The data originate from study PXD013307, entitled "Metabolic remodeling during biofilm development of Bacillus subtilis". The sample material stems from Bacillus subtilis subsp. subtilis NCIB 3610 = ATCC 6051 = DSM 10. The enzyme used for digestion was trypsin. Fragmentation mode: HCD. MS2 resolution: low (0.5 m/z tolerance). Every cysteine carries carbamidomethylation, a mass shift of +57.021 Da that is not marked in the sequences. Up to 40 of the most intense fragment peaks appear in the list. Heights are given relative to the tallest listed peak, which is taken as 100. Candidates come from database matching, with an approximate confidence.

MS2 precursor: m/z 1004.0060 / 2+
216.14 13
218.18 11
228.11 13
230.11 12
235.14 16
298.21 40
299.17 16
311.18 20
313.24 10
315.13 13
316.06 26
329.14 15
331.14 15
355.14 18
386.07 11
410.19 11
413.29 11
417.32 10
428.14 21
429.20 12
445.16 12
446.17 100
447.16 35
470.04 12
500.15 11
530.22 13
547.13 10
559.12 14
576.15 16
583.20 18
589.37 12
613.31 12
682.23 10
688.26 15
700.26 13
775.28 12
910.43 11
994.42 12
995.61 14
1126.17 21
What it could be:
1. DTVITAVNTVMSSEIPSDK | 99%
Modifications: none | Intensity explained: 50% | Bond coverage: 8 of 18 | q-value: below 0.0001 | Source protein: Cyclic-di-AMP phosphodiesterase PgpH (pgpH, P46344)
Peak identities: 446.17 = y4, 298.21 = b3-H2O, 447.16 = y4 13C, 316.06 = b3, 428.14 = y4-H2O, 583.20 = b6-H2O, 688.26 = y6, 331.14 = y3-H2O, 559.12 = y5, 700.26 = b7, 530.22 = b5, 775.28 = y7, 429.20 = b4, 682.23 = b7-H2O